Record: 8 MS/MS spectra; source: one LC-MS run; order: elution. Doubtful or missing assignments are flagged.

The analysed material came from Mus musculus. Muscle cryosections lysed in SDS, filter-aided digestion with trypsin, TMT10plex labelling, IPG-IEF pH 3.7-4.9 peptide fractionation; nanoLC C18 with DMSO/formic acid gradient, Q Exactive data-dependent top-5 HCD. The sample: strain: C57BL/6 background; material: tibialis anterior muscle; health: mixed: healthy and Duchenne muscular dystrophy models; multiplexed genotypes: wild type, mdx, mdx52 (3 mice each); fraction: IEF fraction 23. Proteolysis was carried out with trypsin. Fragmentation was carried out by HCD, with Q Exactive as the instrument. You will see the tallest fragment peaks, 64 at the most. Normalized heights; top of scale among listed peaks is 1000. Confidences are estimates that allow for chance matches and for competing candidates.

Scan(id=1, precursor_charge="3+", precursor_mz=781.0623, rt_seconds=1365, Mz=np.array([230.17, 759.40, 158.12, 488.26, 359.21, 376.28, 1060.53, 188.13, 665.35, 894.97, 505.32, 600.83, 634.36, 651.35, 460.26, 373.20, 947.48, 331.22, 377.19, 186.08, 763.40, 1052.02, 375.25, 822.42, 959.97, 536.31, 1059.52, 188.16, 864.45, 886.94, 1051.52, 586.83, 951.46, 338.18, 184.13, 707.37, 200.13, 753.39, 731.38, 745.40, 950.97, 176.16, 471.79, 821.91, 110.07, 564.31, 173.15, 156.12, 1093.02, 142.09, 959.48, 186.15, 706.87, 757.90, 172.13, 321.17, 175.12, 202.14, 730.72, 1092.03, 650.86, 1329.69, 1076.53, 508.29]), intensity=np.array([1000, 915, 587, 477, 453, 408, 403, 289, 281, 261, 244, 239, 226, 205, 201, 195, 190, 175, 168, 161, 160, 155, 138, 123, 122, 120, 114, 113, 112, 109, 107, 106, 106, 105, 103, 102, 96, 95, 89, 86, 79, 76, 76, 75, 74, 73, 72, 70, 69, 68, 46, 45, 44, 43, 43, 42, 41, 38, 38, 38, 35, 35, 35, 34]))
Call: [TMT6plex]-EEPK[TMT6plex]EEEM[Oxidation]TEEEK[TMT6plex] with an M+1 precursor (very strong)
PTMs: a TMT 6/10/11-plex tag on the N-terminus, a TMT 6/10/11-plex tag on K4, oxidation on M8 and a TMT 6/10/11-plex tag on K13; Calculated mass: 2339.1659 Da; Bonds covered: 11 of 12; Source protein: Transcription elongation regulator 1 (Tcerg1, Q8CGF7); Precursor neutral mass: 2340.165 Da (M+1 peak); Residues whose order the peaks leave open: P3-K4
Assignments:
cleaved tag: 230.17
prec-CH4SO^3+: 759.40
b2: 488.26
b1: 359.21
y1: 376.28
b7^2+: 665.35
y2: 505.32
b6^2+: 600.83
y3: 634.36
a2: 460.26
y4-H2O^2+: 373.20
y6-CH4SO: 947.48
a1: 331.22
y4: 763.40
b5^2+: 536.31
y5: 864.45
y4-H2O: 745.40
b4^2+: 471.79
b7: 1329.69
y7-CH4SO: 1076.53

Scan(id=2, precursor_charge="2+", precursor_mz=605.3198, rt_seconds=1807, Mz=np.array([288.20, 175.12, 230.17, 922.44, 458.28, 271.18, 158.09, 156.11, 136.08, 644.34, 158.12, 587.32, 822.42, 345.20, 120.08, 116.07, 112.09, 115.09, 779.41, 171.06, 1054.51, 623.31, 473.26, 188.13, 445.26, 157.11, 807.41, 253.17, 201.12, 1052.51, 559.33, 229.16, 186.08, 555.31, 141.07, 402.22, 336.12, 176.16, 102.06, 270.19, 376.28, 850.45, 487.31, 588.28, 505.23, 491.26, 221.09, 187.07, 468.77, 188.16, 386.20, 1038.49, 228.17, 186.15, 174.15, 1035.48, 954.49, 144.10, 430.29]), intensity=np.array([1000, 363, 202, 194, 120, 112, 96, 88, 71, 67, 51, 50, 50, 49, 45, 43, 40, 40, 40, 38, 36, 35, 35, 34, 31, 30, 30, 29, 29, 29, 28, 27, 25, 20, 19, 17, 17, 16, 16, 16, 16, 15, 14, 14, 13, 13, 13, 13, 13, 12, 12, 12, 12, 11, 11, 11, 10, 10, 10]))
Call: [TMT6plex]-K[Succinyl]EGYDLR (strong)
PTMs: a TMT 6/10/11-plex tag on the N-terminus and succinylation on K1; Calculated mass: 1208.6240 Da; Bonds covered: 6 of 6; Source protein: Nebulin (Neb, A0A571BF58); Precursor neutral mass: 1208.625 Da; Residues whose order the peaks leave open: none
Assignments:
y2: 288.20
y1: 175.12
cleaved tag: 230.17
b5: 922.44
b1: 458.28
y2-NH3: 271.18
y1-NH3: 158.09
imm(Y): 136.08
b3: 644.34
b2: 587.32
imm(R-NH3): 112.09
a4: 779.41
y5: 623.31
y1-H2O: 157.11
b4: 807.41
a2: 559.33
GYD internal: 336.12
imm(E): 102.06
y2-H2O: 270.19
GY internal: 221.09
EG internal: 187.07
y3-NH3: 386.20
a1: 430.29

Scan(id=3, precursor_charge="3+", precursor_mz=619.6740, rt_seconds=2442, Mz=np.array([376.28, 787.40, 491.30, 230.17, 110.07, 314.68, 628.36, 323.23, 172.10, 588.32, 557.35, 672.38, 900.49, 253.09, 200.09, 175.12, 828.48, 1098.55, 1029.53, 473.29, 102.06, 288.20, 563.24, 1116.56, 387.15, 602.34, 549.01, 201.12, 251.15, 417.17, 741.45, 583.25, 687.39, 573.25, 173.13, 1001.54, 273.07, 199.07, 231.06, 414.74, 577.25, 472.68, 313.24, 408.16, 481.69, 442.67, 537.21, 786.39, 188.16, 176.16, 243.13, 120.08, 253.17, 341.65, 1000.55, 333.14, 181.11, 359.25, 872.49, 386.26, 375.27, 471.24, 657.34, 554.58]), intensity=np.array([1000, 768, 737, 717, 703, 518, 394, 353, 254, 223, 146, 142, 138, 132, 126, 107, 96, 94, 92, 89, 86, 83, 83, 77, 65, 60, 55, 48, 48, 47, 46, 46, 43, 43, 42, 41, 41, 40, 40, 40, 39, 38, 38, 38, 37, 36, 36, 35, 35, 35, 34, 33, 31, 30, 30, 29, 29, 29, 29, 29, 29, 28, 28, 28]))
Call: [TMT6plex]-VK[Succinyl]DDIESLHDK[TMT6plex] (strong)
PTMs: a TMT 6/10/11-plex tag on the N-terminus, succinylation on K2 and a TMT 6/10/11-plex tag on K11; Calculated mass: 1855.9933 Da; Bonds covered: 9 of 10; Source protein: Cytoplasmic dynein 1 heavy chain 1 (Dync1h1, Q9JHU4); Precursor neutral mass: 1856.000 Da; Residues whose order the peaks leave open: V1-K2
Assignments:
y1: 376.28
b4: 787.40
y2: 491.30
cleaved tag: 230.17
imm(H): 110.07
y3^2+: 314.68
y3: 628.36
b2: 557.35
b3: 672.38
b5: 900.49
HD internal: 253.09
y5: 828.48
b7-H2O: 1098.55
b6: 1029.53
y2-H2O: 473.29
imm(E): 102.06
b7: 1116.56
SL internal: 201.12
LH internal: 251.15
y4: 741.45
SL-CO internal: 173.13
a6: 1001.54
DD internal: 231.06
y5^2+: 414.74
IE internal: 243.13
y1-NH3: 359.25
a5: 872.49

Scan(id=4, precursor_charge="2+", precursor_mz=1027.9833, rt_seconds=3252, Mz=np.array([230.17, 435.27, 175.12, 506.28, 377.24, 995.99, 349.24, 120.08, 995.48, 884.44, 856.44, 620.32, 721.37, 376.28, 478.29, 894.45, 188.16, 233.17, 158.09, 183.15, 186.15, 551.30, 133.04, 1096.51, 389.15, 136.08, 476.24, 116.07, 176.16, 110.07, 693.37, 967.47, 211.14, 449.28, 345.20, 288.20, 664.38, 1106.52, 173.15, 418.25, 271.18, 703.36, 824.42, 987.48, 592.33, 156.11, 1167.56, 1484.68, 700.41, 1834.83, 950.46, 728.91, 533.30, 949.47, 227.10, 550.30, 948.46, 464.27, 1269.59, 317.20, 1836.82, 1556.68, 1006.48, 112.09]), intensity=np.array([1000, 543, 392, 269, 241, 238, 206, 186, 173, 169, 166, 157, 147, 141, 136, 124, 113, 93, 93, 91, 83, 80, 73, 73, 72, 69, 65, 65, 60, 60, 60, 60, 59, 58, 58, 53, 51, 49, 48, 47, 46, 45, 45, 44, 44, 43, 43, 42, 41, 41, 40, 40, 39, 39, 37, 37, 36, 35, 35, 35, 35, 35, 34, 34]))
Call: [TMT6plex]-FENTYM[Oxidation]EAC[Carbamidomethyl]LDFIR with an M+1 precursor (very strong)
PTMs: a TMT 6/10/11-plex tag on the N-terminus, oxidation on M6 and carbamidomethylation on C9; Calculated mass: 2052.9488 Da; Bonds covered: 10 of 13; Source protein: 4'-phosphopantetheine phosphatase (Pank4, Q80YV4); Precursor neutral mass: 2053.952 Da (M+1 peak); Residues whose order the peaks leave open: M6-E7, A8-L10
Assignments:
cleaved tag: 230.17
y3: 435.27
y1: 175.12
b2: 506.28
b1: 377.24
prec-CH4SO^2+ isotope: 995.99
a1: 349.24
imm(F): 120.08
prec-CH4SO^2+: 995.48
b5: 884.44
a5: 856.44
b3: 620.32
b4: 721.37
a2: 478.29
y7: 894.45
y1-NH3: 158.09
y4 isotope: 551.30
imm(C(cam)): 133.04
b7-CH4SO: 1096.51
C[Carbamidomethyl]LD internal: 389.15
imm(Y): 136.08
a4: 693.37
b6-CH4SO: 967.47
y2: 288.20
y9-CH4SO: 1106.52
y3-NH3: 418.25
y2-NH3: 271.18
b4-H2O: 703.36
a3: 592.33
b8-CH4SO: 1167.56
y12-CH4SO: 1484.68
y4: 550.30
y10-CH4SO: 1269.59
imm(R-NH3): 112.09

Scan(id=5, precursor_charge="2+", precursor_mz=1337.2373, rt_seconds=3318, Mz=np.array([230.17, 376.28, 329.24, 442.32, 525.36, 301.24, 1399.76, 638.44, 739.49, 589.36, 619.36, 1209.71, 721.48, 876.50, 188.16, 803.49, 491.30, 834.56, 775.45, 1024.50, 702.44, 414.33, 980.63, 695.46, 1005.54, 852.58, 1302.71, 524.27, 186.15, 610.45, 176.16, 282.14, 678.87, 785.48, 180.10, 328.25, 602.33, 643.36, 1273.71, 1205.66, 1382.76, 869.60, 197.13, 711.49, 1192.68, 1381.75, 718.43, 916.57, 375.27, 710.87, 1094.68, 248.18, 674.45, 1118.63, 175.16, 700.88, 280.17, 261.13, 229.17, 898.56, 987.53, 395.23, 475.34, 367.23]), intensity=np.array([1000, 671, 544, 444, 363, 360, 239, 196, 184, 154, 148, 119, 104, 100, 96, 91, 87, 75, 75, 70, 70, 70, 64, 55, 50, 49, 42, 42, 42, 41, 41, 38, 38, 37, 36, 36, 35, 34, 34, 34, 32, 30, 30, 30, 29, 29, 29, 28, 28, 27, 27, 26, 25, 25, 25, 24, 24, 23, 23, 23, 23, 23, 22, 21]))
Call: [TMT6plex]-VLM[Oxidation]LTLQNDPPSLETGVQDK[TMT6plex] with an M+1 precursor (very strong)
PTMs: a TMT 6/10/11-plex tag on the N-terminus, oxidation on M3 and a TMT 6/10/11-plex tag on K20; Calculated mass: 2671.4508 Da; Bonds covered: 17 of 19; Precursor neutral mass: 2672.460 Da (M+1 peak); Residues whose order the peaks leave open: Q7-D9
Assignments:
cleaved tag: 230.17
y1: 376.28
b1: 329.24
b2: 442.32
b3-CH4SO: 525.36
a1: 301.24
y11: 1399.76
b4-CH4SO: 638.44
b5-CH4SO: 739.49
b3: 589.36
y3: 619.36
b9-CH4SO: 1209.71
y6: 876.50
b5: 803.49
y2: 491.30
y5: 775.45
b4: 702.44
a2: 414.33
b7-CH4SO: 980.63
y7: 1005.54
b6-CH4SO: 852.58
y10: 1302.71
PPSLE internal: 524.27
PPS internal: 282.14
b5-H2O: 785.48
y3-NH3: 602.33
b9: 1273.71
y9: 1205.66
y11-H2O isotope: 1382.76
y11-H2O: 1381.75
y4: 718.43
b6: 916.57
b8-CH4SO: 1094.68
a4: 674.45
y8: 1118.63
LM[Oxidation] internal: 261.13
b6-H2O: 898.56
y7-H2O: 987.53
PPSL internal: 395.23

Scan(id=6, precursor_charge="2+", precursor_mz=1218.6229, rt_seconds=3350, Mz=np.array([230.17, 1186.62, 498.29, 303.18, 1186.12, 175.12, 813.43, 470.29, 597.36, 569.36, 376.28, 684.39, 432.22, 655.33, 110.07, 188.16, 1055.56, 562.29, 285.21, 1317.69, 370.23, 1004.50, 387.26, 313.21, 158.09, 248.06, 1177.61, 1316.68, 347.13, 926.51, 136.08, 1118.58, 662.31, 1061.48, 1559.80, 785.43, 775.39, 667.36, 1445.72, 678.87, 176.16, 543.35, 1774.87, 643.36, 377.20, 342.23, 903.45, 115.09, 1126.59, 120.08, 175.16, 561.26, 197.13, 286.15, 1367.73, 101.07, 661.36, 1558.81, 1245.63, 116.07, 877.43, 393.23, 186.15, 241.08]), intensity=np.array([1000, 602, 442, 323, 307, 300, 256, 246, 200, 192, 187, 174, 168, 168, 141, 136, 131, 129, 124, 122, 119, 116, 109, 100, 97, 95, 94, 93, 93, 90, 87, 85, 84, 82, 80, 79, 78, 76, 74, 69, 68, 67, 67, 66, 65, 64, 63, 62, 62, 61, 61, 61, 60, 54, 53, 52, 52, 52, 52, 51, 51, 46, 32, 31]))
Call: [TMT6plex]-M[Oxidation]GQVSELEAQLTQLTEEQR with an M+1 precursor (very strong)
PTMs: a TMT 6/10/11-plex tag on the N-terminus and oxidation on M1; Calculated mass: 2434.2213 Da; Bonds covered: 15 of 18; Source protein: Golgin subfamily A member 4 (Golga4, Q91VW5); Precursor neutral mass: 2435.231 Da (M+1 peak); Residues whose order the peaks leave open: G2-Q3, S5-E6, Q10-L11
Assignments:
cleaved tag: 230.17
prec-CH4SO^2+ isotope: 1186.62
b3-CH4SO: 498.29
y2: 303.18
prec-CH4SO^2+: 1186.12
y1: 175.12
b6-CH4SO: 813.43
b4-CH4SO: 597.36
b5-CH4SO: 684.39
y3: 432.22
b8-CH4SO: 1055.56
b3: 562.29
y11 isotope: 1317.69
b2-CH4SO: 370.23
y8: 1004.50
y1-NH3: 158.09
y11: 1316.68
b7-CH4SO: 926.51
y5: 662.31
y13 isotope: 1559.80
y6: 775.39
y12: 1445.72
y15: 1774.87
b1: 377.20
y7: 903.45
b9-CH4SO: 1126.59
y4: 561.26
y2-NH3: 286.15
b11-CH4SO: 1367.73
imm(Q): 101.07
b4: 661.36
y13: 1558.81
y10: 1245.63
b6: 877.43

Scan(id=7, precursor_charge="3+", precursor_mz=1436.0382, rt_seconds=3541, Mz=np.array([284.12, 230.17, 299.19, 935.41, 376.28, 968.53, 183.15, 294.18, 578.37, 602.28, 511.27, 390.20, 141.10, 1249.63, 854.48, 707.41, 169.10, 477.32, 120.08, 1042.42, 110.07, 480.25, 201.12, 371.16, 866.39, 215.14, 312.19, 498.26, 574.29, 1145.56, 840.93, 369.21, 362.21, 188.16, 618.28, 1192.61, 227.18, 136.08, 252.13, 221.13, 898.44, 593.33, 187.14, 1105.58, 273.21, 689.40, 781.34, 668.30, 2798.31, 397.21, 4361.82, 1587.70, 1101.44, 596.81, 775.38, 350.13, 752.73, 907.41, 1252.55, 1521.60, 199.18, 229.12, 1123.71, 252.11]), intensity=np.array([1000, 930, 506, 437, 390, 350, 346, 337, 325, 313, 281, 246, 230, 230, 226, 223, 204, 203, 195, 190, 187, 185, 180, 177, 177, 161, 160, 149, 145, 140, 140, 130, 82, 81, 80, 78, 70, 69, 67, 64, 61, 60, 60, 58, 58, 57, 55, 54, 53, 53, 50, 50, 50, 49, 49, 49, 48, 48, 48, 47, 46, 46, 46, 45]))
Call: [TMT6plex]-C[Carbamidomethyl]P[Oxidation]DYTC[Carbamidomethyl]PITFSSPADITILLDSSASVGSHNFETTK[TMT6plex] (moderate)
Precursor neutral mass: 4305.093 Da
Assignments:
PAD internal: 284.12
cleaved tag: 230.17
y1: 376.28
y6: 968.53
PIT-H2O internal: 294.18
y3: 578.37
b1: 390.20
y9: 1249.63
y5: 854.48
y4: 707.41
y2: 477.32
imm(F): 120.08
b6: 1042.42
imm(H): 110.07
SPAD internal: 371.16
PIT internal: 312.19
PADIT internal: 498.26
y14^2+: 840.93
a1: 362.21
b3: 618.28
y8: 1192.61
imm(Y): 136.08
y15^2+: 898.44
y7: 1105.58
y4-H2O: 689.40
b4: 781.34
PADI internal: 397.21
b11: 1587.70
y8^2+: 596.81
b8: 1252.55

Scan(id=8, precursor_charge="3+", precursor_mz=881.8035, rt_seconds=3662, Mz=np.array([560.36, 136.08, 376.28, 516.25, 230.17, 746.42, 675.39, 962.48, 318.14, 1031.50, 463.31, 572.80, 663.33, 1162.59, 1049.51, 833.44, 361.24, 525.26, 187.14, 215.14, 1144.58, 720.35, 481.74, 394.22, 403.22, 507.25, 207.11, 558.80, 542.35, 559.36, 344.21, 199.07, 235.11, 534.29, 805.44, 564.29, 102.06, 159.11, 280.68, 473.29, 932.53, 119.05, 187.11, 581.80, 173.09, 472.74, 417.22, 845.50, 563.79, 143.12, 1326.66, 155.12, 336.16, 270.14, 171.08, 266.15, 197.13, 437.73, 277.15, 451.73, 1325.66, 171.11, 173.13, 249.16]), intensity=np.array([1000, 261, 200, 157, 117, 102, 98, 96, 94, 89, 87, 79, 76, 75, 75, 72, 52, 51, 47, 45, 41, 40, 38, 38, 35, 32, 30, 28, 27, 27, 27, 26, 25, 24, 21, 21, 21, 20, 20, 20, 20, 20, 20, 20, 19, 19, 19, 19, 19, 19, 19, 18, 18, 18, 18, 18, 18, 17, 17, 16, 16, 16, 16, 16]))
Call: [TMT6plex]-NW[Trp->Kynurenin]EGLESLYATLTSVADPSK[TMT6plex] (strong)
PTMs: a TMT 6/10/11-plex tag on the N-terminus, oxidation to kynurenine on W2 and a TMT 6/10/11-plex tag on K20; Calculated mass: 2642.3845 Da; Bonds covered: 16 of 19; Source protein: Dehydrogenase/reductase SDR family member 7C (Dhrs7c, Q8CHS7); Precursor neutral mass: 2642.389 Da; Residues whose order the peaks leave open: A10-T13
Assignments:
y3: 560.36
imm(Y): 136.08
y1: 376.28
cleaved tag: 230.17
y5: 746.42
y4: 675.39
b6: 962.48
YAT-H2O internal: 318.14
b7-H2O: 1031.50
y2: 463.31
b3: 663.33
b8: 1162.59
b7: 1049.51
b5: 833.44
TL-CO internal: 187.14
TL internal: 215.14
b8-H2O: 1144.58
b4: 720.35
YA-CO internal: 207.11
y3-H2O: 542.35
b1: 344.21
YA internal: 235.11
b2: 534.29
a5: 805.44
imm(E): 102.06
SV-CO internal: 159.11
y3^2+: 280.68
y7: 932.53
SV internal: 187.11
AT internal: 173.09
y6: 845.50
GL-CO internal: 143.12
b9 isotope: 1326.66
YAT internal: 336.16
TL-H2O internal: 197.13
LY internal: 277.15
b9: 1325.66
GL internal: 171.11
LY-CO internal: 249.16